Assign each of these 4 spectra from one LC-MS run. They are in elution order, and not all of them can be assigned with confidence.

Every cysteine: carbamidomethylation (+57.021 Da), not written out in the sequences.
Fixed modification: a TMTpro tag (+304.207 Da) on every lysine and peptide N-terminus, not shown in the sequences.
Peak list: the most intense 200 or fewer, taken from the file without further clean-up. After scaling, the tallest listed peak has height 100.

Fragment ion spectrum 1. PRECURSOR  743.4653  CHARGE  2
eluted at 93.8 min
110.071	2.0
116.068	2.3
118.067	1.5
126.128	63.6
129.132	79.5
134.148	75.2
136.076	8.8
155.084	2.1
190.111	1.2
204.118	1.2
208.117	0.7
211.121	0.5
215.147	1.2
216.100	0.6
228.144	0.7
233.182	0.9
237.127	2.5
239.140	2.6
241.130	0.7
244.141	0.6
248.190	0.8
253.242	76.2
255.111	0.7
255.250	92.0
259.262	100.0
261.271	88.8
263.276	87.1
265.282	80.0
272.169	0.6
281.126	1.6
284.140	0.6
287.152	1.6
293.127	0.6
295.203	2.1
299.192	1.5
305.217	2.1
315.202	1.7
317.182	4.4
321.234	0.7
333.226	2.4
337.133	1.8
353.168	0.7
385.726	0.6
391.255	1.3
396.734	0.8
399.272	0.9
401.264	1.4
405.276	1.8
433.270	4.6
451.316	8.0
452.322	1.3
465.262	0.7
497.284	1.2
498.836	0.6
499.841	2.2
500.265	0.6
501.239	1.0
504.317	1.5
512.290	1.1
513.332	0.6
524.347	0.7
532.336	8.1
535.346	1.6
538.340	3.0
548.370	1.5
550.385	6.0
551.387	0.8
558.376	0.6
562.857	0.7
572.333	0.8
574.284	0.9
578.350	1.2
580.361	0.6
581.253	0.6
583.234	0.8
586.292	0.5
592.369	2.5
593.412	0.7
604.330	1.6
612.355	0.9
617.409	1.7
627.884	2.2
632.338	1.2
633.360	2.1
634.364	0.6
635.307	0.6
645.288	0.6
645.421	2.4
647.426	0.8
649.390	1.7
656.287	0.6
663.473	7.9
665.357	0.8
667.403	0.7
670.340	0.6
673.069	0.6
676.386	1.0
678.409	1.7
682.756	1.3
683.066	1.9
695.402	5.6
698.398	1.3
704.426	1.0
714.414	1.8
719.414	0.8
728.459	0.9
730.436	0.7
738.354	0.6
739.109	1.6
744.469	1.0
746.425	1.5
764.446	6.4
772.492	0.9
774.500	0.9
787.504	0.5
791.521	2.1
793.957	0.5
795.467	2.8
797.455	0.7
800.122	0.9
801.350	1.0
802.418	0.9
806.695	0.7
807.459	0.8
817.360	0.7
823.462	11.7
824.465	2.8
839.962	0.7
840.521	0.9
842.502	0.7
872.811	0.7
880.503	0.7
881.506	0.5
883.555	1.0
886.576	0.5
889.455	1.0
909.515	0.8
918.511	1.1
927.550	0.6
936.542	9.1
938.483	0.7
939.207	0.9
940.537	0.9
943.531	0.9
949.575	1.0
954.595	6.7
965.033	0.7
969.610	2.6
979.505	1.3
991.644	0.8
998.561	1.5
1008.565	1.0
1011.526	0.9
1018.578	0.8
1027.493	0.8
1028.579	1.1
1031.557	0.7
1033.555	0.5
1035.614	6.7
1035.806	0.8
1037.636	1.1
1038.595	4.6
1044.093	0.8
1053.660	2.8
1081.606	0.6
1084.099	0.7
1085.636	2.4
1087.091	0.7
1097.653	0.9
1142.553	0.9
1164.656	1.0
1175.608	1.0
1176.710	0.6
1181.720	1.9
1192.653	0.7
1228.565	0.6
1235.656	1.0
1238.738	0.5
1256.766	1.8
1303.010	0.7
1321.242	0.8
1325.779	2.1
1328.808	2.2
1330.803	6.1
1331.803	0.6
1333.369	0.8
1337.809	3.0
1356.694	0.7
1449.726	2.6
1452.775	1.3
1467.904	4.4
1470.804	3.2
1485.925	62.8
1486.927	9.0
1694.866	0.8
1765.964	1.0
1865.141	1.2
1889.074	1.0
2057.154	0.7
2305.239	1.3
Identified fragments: y1 = 451.316, y2 = 550.385, y3 = 663.473, y4 = 791.521, y5 = 954.595, y6 = 1053.660, b1 = 433.270, b2 = 532.336, b3 = 695.402, b4 = 823.462, b5 = 936.542, b6 = 1035.614, y4-17 = 774.500, b6-17 = 1018.578, a1 = 405.276, a3 = 667.403, a4 = 795.467, precursor = 1485.925, Imm-Y = 136.076, reporter = 126.128, reporter = 129.132, reporter = 134.148, y1 M+1 = 452.322, y2 M+1 = 551.387, b4 M+1 = 824.465, precursor M+1 = 1486.927
Rank 1: QVYQIVK, 80%
Neutral mass: 1484.916 Da

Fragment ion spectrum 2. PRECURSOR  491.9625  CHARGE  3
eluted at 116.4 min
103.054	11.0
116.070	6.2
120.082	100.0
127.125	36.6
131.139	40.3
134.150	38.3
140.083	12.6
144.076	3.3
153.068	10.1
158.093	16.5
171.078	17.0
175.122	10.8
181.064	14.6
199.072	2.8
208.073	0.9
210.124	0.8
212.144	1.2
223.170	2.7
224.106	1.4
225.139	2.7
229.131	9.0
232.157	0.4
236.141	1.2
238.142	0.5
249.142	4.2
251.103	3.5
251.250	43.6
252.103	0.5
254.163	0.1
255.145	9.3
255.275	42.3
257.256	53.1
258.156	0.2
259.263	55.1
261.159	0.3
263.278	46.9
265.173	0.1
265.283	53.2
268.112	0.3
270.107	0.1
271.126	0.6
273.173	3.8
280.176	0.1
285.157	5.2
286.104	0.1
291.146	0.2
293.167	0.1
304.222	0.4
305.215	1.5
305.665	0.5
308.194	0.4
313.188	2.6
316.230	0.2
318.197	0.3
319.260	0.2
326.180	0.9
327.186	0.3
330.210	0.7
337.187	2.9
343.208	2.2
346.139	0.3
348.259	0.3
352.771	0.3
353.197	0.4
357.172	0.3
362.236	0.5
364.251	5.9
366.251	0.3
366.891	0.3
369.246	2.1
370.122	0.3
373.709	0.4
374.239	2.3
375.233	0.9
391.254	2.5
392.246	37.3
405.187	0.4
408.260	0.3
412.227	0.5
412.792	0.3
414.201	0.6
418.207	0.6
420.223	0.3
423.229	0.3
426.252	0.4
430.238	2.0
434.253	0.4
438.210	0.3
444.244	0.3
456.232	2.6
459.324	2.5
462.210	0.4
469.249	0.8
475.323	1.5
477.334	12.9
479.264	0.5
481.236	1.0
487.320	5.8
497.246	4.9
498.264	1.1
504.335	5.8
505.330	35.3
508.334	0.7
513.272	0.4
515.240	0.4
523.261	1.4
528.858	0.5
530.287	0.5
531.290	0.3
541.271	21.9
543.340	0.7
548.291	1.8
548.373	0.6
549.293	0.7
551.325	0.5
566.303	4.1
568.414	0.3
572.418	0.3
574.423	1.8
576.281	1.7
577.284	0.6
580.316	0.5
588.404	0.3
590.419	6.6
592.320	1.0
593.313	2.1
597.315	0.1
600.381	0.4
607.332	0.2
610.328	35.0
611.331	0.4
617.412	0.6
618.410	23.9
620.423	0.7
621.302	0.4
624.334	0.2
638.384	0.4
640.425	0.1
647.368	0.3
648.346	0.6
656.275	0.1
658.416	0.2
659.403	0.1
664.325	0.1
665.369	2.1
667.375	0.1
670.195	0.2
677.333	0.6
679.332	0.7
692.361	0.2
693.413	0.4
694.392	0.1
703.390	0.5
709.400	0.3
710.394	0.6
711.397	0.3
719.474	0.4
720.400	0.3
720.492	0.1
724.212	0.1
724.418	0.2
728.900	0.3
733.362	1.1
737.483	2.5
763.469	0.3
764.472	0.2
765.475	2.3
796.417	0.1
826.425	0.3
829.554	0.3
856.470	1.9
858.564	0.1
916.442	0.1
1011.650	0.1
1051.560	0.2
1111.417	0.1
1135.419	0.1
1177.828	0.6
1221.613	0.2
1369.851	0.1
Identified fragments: y1 = 175.122, y3 = 343.208, y4 = 430.238, y5 = 513.272, y6 = 610.328, y6^2 = 305.665, y7 = 709.400, y8 = 856.470, b1 = 392.246, b2 = 505.330, b3 = 618.410, b4 = 765.475, y1-17 = 158.093, y2-18 = 254.163, y2-17 = 255.145, y3-17 = 326.180, y4-18 = 412.227, y6-18 = 592.320, y6-17 = 593.313, y7-17 = 692.361, y8-17^2 = 420.223, b2-18 = 487.320, a1 = 364.251, a2 = 477.334, a3 = 590.419, a4 = 737.483, Imm-F = 120.082, intact tag = 305.215, reporter = 127.125, reporter = 131.139, reporter = 134.150, y3-17 M+1 = 327.186, y6 M+1 = 611.331
Rank 1: SILFVPT[-18.0106]SAPR, 80%; else SILFVPTS[-18.0106]APR, 5%
The site of the modification is ambiguous.
Neutral mass: 1472.866 Da

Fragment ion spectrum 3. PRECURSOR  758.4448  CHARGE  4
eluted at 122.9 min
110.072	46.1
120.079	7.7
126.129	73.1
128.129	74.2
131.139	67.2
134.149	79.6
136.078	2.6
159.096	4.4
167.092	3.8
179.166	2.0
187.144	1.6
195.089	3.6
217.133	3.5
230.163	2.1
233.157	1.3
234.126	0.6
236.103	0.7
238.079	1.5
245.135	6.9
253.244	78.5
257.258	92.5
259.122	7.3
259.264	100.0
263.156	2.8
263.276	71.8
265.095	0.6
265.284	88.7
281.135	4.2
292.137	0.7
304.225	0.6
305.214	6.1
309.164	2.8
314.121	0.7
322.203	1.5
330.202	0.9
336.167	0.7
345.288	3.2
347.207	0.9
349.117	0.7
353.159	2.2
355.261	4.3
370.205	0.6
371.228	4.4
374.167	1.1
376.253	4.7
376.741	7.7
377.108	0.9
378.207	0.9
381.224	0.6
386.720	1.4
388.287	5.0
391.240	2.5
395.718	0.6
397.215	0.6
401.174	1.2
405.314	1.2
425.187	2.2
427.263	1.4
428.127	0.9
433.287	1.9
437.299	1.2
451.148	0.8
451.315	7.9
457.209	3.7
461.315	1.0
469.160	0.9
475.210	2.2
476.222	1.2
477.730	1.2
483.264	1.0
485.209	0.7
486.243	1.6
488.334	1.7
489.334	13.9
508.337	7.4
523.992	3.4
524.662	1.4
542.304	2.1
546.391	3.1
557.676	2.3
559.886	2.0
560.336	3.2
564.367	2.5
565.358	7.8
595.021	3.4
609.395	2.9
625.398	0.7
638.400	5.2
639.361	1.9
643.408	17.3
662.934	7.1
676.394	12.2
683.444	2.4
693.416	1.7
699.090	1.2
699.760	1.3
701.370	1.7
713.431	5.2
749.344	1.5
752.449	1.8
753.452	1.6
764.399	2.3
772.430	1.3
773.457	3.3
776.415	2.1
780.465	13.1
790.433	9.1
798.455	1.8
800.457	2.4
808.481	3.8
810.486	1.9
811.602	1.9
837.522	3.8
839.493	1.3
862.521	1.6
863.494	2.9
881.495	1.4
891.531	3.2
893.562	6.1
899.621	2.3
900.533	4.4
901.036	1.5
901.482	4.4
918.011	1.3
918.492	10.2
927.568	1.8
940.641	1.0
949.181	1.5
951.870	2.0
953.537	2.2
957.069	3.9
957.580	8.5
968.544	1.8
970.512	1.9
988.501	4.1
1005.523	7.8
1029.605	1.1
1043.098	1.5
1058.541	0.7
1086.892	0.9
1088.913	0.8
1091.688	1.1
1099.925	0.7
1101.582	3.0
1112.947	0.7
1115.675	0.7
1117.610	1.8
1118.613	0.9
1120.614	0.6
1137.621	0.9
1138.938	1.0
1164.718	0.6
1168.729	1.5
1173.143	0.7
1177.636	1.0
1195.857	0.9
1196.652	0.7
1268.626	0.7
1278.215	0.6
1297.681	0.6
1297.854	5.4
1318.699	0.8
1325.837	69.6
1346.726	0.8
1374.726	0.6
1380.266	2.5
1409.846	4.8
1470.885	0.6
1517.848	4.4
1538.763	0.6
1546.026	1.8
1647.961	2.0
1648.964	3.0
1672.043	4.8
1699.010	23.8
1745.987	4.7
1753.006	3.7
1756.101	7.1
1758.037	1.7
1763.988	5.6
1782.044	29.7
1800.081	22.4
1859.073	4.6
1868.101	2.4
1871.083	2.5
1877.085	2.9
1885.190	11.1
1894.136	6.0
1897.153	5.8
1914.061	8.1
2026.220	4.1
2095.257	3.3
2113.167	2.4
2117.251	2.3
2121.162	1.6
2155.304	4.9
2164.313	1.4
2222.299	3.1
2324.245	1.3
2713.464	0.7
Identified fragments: y1 = 451.315, y2 = 508.337, y3 = 565.358, y4 = 676.394, y5 = 790.433, y5^2 = 395.718, y6 = 918.492, y7 = 1005.523, b1 = 376.253, b2 = 489.334, b4 = 643.408, b5 = 780.465, b6 = 893.562, b7 = 1325.837, b9^3 = 523.992, b10 = 1699.010, b11 = 1800.081, b11^2 = 900.533, b12^2 = 957.069, b12^3 = 638.400, b13 = 2026.220, y6-17 = 901.482, y7-17 = 988.501, y8-17 = 1101.582, y14-17 = 2121.162, y15-17^2 = 1117.610, b4-18 = 625.398, b11-18 = 1782.044, b11-18^2 = 891.531, b14-18 = 2095.257, a7 = 1297.854, PGH internal = 292.137, PFE internal = 374.167, HLK internal = 683.444, PGHLK internal = 837.522, Imm-H = 110.072, Imm-F = 120.079, intact tag = 305.214, reporter = 126.129, reporter = 128.129, reporter = 131.139, reporter = 134.149, b11^2 M+1 = 901.036
Rank 1: ALPGHLKPFETLLSQNQ[-17.0265]GGK, 35%; else ALPGHLKPFETLLSQN[-17.0265]QGGK, 30%; else ALPGHLKPFETLLSQ[-17.0265]NQGGK, 5%
The site of the modification is ambiguous.
Neutral mass: 3029.750 Da

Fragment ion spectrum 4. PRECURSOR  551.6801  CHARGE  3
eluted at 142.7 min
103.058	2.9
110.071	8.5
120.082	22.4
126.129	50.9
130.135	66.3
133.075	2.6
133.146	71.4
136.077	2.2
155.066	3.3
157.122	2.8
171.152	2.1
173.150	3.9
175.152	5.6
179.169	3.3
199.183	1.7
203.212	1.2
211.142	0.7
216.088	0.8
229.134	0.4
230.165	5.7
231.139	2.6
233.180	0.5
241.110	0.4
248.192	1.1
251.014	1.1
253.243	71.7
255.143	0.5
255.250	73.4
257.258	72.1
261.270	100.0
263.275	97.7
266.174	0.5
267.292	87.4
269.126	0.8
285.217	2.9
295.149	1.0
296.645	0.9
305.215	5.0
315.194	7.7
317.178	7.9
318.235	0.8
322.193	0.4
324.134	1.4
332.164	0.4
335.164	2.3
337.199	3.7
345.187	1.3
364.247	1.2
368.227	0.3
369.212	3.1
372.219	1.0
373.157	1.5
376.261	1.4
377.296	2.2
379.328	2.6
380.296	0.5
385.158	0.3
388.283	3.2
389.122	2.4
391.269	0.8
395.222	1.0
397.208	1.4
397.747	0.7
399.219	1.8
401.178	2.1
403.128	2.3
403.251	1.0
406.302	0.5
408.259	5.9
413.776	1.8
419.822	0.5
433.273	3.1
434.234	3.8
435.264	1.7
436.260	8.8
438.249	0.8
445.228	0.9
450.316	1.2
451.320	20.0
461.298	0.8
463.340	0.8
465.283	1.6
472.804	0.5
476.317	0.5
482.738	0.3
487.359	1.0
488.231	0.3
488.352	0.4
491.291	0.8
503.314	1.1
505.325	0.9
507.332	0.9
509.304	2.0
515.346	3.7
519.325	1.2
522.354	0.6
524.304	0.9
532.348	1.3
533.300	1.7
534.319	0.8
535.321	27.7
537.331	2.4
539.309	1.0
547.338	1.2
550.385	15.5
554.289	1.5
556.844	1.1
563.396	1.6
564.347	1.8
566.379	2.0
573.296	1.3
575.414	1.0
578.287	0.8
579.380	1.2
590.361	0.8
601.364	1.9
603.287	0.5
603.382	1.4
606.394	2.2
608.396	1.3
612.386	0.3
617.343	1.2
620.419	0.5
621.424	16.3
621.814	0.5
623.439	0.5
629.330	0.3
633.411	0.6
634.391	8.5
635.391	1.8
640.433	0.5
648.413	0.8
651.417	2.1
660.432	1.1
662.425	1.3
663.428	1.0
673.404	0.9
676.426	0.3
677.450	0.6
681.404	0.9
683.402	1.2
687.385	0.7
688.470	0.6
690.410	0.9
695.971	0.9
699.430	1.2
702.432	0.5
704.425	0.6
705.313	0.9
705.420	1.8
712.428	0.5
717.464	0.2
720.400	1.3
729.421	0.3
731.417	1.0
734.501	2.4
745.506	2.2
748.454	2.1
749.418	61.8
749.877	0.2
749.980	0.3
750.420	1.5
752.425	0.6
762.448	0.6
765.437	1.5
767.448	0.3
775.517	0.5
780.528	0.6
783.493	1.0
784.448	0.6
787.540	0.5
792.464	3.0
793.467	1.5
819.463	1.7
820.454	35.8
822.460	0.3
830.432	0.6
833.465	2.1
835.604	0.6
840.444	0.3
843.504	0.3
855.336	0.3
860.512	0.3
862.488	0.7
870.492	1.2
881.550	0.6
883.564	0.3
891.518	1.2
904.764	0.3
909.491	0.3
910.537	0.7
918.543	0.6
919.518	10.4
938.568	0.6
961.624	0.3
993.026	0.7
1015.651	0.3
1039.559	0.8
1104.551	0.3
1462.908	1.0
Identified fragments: y1 = 451.320, y3 = 621.424, y4 = 734.501, b1 = 436.260, b2 = 535.321, b3 = 634.391, b4 = 749.418, b5 = 820.454, b6 = 919.518, b4-18 = 731.417, a1 = 408.259, a2 = 507.332, a3 = 606.394, a5 = 792.464, intact tag = 305.215, reporter = 126.129, reporter = 130.135, reporter = 133.146, b3 M+1 = 635.391, b4 M+1 = 750.420, a5 M+1 = 793.467
Rank 1: MVVDAVLAVK, 99%
Calculated monoisotopic mass: 1652.0192 Da
Intensity explained: 34%
Neutral mass: 1652.018 Da

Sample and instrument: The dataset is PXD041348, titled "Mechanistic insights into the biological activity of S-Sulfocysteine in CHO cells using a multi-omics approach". The sample derives from Cricetulus griseus. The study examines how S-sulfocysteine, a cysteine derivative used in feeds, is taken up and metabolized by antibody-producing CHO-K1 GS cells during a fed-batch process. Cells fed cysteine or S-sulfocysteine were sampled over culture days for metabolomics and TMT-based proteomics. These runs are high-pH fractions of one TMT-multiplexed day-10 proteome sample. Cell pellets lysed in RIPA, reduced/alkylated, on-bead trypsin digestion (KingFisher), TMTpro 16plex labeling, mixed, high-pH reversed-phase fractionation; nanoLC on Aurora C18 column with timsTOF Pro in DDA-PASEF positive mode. Sample conditions: run type: fraction series; strain: CHO-K1 GS; material: cells; extract: tryptic peptides, high pH reversed-phase fraction; fraction: fraction 4. The digestion used trypsin. What were the spectra measured on? timsTOF Pro.